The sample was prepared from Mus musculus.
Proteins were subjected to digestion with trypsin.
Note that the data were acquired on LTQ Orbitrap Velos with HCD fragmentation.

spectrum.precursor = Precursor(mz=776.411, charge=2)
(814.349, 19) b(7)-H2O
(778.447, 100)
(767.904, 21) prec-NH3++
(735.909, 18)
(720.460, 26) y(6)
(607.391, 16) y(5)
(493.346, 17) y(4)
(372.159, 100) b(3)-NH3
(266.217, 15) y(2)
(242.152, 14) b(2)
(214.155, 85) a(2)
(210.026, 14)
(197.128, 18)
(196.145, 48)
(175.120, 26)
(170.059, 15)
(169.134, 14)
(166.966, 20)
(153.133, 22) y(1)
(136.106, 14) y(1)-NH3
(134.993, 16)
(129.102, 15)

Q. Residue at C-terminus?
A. K = lysine.

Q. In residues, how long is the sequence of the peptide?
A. It contains 13 residues.

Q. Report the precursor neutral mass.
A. Take the m/z, subtract 1.00728, multiply what remains by 2, and you get 1550.807 Da.

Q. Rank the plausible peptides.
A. QIM[+15.9949]ENAEINNIIK[+6.0201] [0.99]

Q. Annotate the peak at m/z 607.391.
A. It is y(5) at m/z 607.391: the last 5 residues (NNIIK), charge 1+.